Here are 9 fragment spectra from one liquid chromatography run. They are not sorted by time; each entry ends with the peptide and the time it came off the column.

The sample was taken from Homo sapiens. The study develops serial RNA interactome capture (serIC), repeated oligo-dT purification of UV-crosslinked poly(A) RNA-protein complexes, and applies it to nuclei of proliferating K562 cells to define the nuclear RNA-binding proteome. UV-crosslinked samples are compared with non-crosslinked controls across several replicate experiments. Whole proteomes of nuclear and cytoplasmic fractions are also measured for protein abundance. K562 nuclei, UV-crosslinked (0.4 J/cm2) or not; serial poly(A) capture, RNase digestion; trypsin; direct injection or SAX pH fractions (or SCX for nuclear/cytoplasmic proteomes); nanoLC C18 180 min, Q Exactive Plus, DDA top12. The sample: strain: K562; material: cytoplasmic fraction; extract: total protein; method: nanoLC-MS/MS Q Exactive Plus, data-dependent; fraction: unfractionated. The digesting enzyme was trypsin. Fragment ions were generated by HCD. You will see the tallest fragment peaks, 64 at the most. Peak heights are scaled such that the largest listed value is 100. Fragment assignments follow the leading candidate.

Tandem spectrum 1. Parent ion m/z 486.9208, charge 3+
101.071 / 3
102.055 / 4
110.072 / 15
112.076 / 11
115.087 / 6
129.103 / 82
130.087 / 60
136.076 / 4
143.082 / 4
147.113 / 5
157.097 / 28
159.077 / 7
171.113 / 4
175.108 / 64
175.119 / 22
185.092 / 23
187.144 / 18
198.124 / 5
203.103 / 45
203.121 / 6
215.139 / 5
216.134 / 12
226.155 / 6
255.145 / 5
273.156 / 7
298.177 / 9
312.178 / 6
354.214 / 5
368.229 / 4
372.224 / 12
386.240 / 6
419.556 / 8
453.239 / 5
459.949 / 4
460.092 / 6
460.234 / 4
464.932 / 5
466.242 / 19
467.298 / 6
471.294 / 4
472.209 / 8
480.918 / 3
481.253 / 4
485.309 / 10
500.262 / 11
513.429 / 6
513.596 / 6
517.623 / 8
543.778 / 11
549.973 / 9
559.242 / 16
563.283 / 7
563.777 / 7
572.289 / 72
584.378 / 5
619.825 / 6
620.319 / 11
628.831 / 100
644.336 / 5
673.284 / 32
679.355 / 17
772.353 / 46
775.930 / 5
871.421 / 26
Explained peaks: 110.072 imm(H), 171.113 int(LG), 175.108 a2, 175.119 y1, 185.092 b2-H2O, 187.144 int(TL-CO), 198.124 int(SK-H2O), 203.103 b2, 215.139 int(TL), 216.134 int(SK), 255.145 int(GSK-H2O), 273.156 int(GSK), 298.177 b3-H2O, 312.178 y2, 372.224 int(GSKV), 386.240 int(LGSK), 419.556 y11+++, 453.239 y12+++, 472.209 y3, 480.918 prec-H2O+++, 481.253 prec-H2O+++ isotope, 500.262 y8++, 543.778 y9++, 559.242 y4, 563.283 y10-H2O++, 563.777 y10-NH3++, 572.289 y10++, 619.825 y11-H2O++, 620.319 y11-NH3++, 628.831 y11++, 673.284 y5, 679.355 y12++, 772.353 y6, 871.421 y7
Best hit: TTLGSKVVNSC(cam)HR
Match confidence: 99%
Also possible: none close
Elution time: 20.4 minutes

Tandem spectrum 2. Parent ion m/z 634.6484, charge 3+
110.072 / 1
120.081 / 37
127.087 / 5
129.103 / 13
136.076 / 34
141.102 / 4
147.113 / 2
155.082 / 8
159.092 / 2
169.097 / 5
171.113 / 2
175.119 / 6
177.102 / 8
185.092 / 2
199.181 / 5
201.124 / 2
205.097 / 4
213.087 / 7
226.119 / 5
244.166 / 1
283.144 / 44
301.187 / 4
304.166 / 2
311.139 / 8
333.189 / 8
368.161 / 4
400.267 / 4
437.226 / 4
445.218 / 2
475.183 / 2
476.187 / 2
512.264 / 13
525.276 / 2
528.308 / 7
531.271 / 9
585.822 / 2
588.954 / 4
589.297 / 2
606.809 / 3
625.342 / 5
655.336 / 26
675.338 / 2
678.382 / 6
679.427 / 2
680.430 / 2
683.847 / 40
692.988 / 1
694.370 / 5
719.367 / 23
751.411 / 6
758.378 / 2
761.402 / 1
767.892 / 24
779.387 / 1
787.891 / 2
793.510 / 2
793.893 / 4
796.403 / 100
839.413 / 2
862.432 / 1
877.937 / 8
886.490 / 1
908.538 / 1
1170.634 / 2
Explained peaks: 120.081 imm(F), 127.087 int(GP-CO), 136.076 imm(Y), 141.102 int(PA-CO), 155.082 int(GP), 169.097 int(PA), 171.113 int(GI), 175.119 y1, 226.119 int(GPA), 283.144 a2, 311.139 b2, 333.189 y3, 368.161 b3, 512.264 y15+++, 525.276 y10++, 531.271 y16+++, 606.809 y11++, 655.336 y12++, 675.338 y13-NH3++, 683.847 y13++, 719.367 y14++, 767.892 y15++, 787.891 y16-NH3++, 796.403 y16++, 877.937 y17++
Best hit: FYGPAGPYGIFAGRDASR
Match confidence: 99%
Also possible: none close
Elution time: 101.3 minutes

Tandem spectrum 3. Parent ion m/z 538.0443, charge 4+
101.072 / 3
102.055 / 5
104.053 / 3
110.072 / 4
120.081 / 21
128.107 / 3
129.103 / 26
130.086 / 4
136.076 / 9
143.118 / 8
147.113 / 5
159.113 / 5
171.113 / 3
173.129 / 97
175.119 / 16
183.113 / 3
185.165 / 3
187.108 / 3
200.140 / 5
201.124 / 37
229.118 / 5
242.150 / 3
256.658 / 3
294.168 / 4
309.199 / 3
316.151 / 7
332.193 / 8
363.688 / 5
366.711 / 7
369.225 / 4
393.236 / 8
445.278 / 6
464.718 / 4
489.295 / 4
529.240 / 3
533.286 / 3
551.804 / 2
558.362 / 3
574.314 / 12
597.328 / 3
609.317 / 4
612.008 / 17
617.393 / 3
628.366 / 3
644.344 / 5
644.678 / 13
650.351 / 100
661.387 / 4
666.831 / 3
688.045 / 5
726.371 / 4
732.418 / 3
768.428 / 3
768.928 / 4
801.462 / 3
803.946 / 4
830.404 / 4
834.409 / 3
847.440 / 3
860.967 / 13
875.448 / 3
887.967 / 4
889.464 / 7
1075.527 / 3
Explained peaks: 102.055 imm(E), 120.081 imm(F), 173.129 a2, 175.119 y1, 183.113 b2-H2O, 201.124 b2, 229.118 int(LD), 309.199 y4++, 316.151 b3, 366.711 y5++, 489.295 y3, 574.314 y13+++, 612.008 y14+++, 617.393 y4, 650.351 y15+++, 688.045 y16+++, 732.418 y5, 768.428 y11++, 768.928 y11++ isotope, 803.946 y12++, 847.440 y6, 860.967 y13++
Best hit: SLDINAFRKEKDDKWKR
Match confidence: 99%
Also possible: none close
Elution time: 41.6 minutes

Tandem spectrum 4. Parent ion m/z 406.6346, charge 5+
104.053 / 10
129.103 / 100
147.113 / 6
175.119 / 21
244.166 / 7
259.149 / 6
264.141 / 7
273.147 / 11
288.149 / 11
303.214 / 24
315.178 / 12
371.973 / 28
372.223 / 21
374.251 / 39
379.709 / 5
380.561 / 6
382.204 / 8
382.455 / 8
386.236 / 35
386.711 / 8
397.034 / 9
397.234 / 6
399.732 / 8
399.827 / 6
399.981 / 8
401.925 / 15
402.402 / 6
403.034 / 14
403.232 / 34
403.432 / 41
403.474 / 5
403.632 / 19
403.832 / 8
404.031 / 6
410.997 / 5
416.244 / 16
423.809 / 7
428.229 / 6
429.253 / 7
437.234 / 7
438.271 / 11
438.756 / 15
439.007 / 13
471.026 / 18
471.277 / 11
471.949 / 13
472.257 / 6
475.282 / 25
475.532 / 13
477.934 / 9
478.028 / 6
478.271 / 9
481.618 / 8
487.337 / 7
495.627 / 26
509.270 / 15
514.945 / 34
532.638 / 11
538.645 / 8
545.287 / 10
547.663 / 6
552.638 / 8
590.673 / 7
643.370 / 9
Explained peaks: 104.053 imm(M), 175.119 y1, 264.141 b4-H2O++, 273.147 b4++, 288.149 b2, 303.214 y2, 374.251 y3, 386.236 y9+++, 403.034 prec-H2O^5, 403.232 prec-NH3^5, 403.432 prec-NH3^5 isotope, 403.632 prec-NH3^5 2nd isotope, 403.832 prec-NH3^5 3rd isotope, 416.244 b3, 428.229 b7-H2O++, 429.253 y10+++, 437.234 b7++, 471.949 y11+++, 472.257 b11+++, 487.337 y4, 495.627 y12+++, 514.945 b12+++, 538.645 y13+++, 545.287 b4, 552.638 b13+++
Best hit: RMKEAKEKRQEQIAKR
Match confidence: 99%
Also possible: none close
Elution time: 16.6 minutes

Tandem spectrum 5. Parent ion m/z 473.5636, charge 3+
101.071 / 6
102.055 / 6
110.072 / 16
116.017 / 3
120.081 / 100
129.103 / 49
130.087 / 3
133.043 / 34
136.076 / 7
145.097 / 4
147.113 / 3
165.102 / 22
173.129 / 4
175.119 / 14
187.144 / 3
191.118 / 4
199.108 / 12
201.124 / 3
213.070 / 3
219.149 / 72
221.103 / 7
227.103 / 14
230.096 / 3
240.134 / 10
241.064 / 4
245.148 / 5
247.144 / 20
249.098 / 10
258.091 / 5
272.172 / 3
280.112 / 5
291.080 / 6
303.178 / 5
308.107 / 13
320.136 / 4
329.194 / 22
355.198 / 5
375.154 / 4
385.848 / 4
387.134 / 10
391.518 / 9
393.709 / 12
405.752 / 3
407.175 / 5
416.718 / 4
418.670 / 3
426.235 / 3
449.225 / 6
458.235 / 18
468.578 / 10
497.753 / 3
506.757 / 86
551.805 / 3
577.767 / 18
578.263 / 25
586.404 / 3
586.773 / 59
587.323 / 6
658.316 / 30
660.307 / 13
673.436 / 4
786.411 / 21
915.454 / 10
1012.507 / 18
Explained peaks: 102.055 imm(E), 120.081 imm(F), 133.043 imm(C(cam)), 165.102 y3++, 175.119 y1, 199.108 int(PE-CO), 219.149 a2, 227.103 int(PE), 230.096 int(C(cam)P-CO), 247.144 b2, 258.091 int(C(cam)P), 272.172 y2, 280.112 int(FC(cam)-CO), 308.107 int(FC(cam)), 329.194 y3, 355.198 int(PEK), 387.134 int(C(cam)PE), 391.518 y10+++, 393.709 y7++, 407.175 b3, 426.235 int(PEKA), 449.225 y8-H2O++, 458.235 y4, 497.753 y9-H2O++, 506.757 y9++, 577.767 y10-H2O++, 578.263 y10-NH3++, 586.773 y10++, 658.316 y6, 660.307 y11++, 786.411 y7, 915.454 y8, 1012.507 y9
Best hit: VFC(cam)PEKAEEGPR
Match confidence: 99%
Also possible: none close
Elution time: 28.2 minutes

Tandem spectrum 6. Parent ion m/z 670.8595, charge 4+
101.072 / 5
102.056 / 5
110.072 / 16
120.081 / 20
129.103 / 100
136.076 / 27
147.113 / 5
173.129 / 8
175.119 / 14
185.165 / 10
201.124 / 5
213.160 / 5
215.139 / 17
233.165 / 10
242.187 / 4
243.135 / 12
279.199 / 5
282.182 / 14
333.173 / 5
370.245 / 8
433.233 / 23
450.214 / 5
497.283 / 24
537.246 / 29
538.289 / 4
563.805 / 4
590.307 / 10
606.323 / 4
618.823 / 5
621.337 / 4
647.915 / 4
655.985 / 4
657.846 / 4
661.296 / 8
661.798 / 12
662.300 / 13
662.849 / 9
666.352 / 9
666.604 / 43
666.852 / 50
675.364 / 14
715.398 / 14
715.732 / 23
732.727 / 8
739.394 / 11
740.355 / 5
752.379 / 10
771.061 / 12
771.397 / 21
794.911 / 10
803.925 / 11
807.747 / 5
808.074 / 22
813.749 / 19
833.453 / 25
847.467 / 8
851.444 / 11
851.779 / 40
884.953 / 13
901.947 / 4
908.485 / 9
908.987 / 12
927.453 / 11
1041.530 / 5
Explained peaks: 101.072 imm(Q), 102.056 imm(E), 136.076 imm(Y), 173.129 int(LS-CO), 175.119 y1, 201.124 int(LS), 242.187 b2, 333.173 y6++, 370.245 b3, 433.233 y8++, 450.214 y4, 537.246 y5, 538.289 b9++, 590.307 y15+++, 618.823 y11++, 666.352 b11++, 666.604 prec-NH3++++, 666.852 y12-NH3++, 675.364 y12++, 715.398 b18+++, 715.732 b18+++ isotope, 739.394 y13++, 752.379 y7, 771.061 y20+++, 771.397 y20+++ isotope, 794.911 y14-NH3++, 813.749 y21+++, 851.444 y22+++, 884.953 y15++, 908.485 b15++, 908.987 b15++ isotope
Best hit: KLQGEVEKYQQLQKDLSKSMSGR
Match confidence: 99%
Also possible: none close
Elution time: 71.2 minutes

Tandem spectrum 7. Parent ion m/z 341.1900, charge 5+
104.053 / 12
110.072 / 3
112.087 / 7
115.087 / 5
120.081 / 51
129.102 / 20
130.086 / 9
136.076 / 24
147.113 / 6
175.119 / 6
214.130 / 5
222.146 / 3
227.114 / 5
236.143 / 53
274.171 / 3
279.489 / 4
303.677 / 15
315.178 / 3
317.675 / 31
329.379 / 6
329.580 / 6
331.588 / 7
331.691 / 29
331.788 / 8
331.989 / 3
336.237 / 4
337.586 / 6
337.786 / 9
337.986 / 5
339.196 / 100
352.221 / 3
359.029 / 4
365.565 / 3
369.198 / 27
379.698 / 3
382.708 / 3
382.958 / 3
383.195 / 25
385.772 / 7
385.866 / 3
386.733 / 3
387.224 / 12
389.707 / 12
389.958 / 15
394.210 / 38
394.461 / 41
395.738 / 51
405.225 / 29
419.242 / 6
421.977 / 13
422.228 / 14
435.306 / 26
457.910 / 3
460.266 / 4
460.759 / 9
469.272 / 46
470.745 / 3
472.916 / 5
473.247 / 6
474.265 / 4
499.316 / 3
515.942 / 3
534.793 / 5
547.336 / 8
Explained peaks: 104.053 imm(M), 112.087 imm(R-NH3), 120.081 imm(F), 129.102 y1-H2O, 130.086 y1-NH3, 136.076 imm(Y), 147.113 y1, 214.130 b2, 236.143 b4++, 274.171 y4++, 315.178 b3, 317.675 b5++, 337.586 prec-H2O^5, 337.786 prec-NH3^5, 337.986 prec-NH3^5 isotope, 352.221 y5++, 383.195 b6++, 385.866 b9+++, 386.733 y6-H2O++, 387.224 y6-NH3++, 395.738 y6++, 460.266 y7-H2O++, 460.759 y7-NH3++, 469.272 y7++, 515.942 y12+++, 534.793 y8++, 547.336 y4
Best hit: RGTRYMFSRPFRK
Match confidence: 99%
Also possible: none close
Elution time: 25.1 minutes

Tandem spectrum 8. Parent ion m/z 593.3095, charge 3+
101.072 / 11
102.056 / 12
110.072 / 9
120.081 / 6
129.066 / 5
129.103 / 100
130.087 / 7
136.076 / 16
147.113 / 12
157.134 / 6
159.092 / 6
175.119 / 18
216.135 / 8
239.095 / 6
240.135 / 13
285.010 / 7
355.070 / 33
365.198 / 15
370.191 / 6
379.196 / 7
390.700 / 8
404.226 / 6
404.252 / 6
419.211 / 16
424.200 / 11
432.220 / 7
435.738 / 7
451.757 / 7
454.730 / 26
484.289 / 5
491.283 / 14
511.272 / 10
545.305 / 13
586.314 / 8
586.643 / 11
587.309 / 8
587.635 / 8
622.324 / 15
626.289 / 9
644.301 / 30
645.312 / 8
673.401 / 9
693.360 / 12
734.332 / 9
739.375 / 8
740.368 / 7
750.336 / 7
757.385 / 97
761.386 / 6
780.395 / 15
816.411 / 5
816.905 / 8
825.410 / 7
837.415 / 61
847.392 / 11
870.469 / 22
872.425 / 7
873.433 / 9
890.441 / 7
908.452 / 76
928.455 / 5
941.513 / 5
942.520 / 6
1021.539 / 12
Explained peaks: 101.072 imm(Q), 102.056 imm(E), 129.066 int(GA), 129.103 y1-H2O, 130.087 y1-NH3, 147.113 y1, 216.135 int(SK), 240.135 b2-NH3, 370.191 b8-H2O++, 379.196 b8++, 390.700 y7++, 404.252 y3, 419.211 y8++, 435.738 b9++, 454.730 y9++, 491.283 y4, 511.272 y10++, 587.309 prec-H2O+++, 587.635 prec-NH3+++, 622.324 y5, 626.289 b7-H2O, 644.301 b7, 693.360 y6, 739.375 b8-H2O, 757.385 b8, 761.386 y16++, 780.395 y7, 816.411 b17++, 816.905 y17-NH3++, 825.410 y17++, 837.415 y8, 870.469 b9, 890.441 y9-H2O, 908.452 y9, 941.513 b10, 1021.539 y10
Best hit: KQGAGDSLIAGSAMSKEK
Match confidence: 99%
Also possible: none close
Elution time: 29.3 minutes

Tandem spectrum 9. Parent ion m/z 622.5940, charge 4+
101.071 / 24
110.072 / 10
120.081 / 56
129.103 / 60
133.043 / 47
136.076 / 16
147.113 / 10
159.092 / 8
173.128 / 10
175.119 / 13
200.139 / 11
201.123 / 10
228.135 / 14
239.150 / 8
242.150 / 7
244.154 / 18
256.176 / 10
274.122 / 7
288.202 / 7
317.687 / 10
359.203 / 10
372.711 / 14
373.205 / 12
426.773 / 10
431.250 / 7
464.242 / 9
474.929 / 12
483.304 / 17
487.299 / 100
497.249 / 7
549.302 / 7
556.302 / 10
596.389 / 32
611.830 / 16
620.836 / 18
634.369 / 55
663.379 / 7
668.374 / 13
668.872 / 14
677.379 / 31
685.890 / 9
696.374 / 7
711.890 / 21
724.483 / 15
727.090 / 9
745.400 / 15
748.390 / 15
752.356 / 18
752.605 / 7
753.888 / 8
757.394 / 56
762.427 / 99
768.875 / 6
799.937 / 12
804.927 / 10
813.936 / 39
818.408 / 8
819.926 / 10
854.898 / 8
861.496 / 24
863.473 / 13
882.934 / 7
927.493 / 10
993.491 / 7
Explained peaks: 101.071 imm(Q), 120.081 imm(F), 129.103 y1-H2O, 133.043 imm(C(cam)), 147.113 y1, 173.128 int(SL-CO), 200.139 int(VQ-CO), 201.123 int(SL), 228.135 int(VQ), 239.150 b2-NH3, 242.150 int(QL), 244.154 y4++, 256.176 b2, 274.122 int(LC(cam)), 317.687 y5++, 372.711 y6-H2O++, 373.205 y6-NH3++, 426.773 b7++, 431.250 y7++, 483.304 b4, 487.299 y4, 596.389 b5, 611.830 b11-H2O++, 620.836 b11++, 634.369 y5, 668.374 b12-H2O++, 668.872 b12-NH3++, 677.379 b12++, 696.374 y12++, 724.483 b6, 745.400 y6-NH3, 748.390 b13-H2O++, 753.888 y13++, 757.394 b13++, 762.427 y6, 804.927 b14-H2O++, 813.936 b14++, 818.408 y14++, 861.496 y7, 863.473 b15++, 927.493 b16++
Best hit: VRVQLKQEDGSLC(cam)LVQFPSRK
Match confidence: 99%
Also possible: none close
Elution time: 79.0 minutes